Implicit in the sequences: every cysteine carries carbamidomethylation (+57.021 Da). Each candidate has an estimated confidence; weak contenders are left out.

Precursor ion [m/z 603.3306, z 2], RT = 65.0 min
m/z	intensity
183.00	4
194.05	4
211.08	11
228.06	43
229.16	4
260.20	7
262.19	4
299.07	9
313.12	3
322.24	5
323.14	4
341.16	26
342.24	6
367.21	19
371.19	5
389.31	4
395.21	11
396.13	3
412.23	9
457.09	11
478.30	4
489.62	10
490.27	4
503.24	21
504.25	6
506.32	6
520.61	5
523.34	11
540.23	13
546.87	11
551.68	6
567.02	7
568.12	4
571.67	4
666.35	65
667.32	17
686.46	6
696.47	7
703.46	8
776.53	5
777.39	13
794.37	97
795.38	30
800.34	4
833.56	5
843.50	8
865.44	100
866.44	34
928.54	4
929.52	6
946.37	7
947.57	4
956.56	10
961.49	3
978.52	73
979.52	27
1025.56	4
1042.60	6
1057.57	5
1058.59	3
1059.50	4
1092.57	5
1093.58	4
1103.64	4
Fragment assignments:
211.08 b2-NH3
228.06 b2
260.20 y2
313.12 a3
341.16 b3
371.19 y3-H2O
389.31 y3
395.21 b4-NH3
396.13 b4-NH3 13C
412.23 b4
489.62 y8++
503.24 y4
504.25 y4 13C
523.34 b5-NH3
540.23 b5
546.87 y9++
666.35 y5
667.32 y5 13C
703.46 b6
777.39 y6-NH3
794.37 y6
795.38 y6 13C
800.34 b7-NH3
865.44 y7
866.44 y7 13C
928.54 b8-H2O
946.37 b8
947.57 b8 13C
961.49 y8-NH3
978.52 y8
979.52 y8 13C
1059.50 b9
1092.57 y9
1093.58 y9 13C
Likeliest peptide: LNLAQYNELK
Match confidence: 99%
Lower-ranked matches: none
Formula: C54H88N14O17 | Monoisotopic mass: 1204.6452 Da | Intensity explained: 80% | Bond coverage: 9 of 9 | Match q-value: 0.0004 | From protein: ATP synthase subunit alpha (atpA, Q601Z7) | Residues the ladder does not order: none

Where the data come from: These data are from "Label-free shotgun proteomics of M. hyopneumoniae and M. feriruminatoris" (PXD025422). Organisms in this study: Mesomycoplasma hyopneumoniae 232 and Mycoplasma feriruminatoris. Conditions of this sample: strain: 232; material: cells; medium: Hayflick medium without glucose with 0.5% sodium pyruvate; time: 48 h growth. Enzyme: trypsin. Instrument: LTQ Orbitrap Velos (fragmentation by CID). MS2 resolution: low (0.5 m/z tolerance).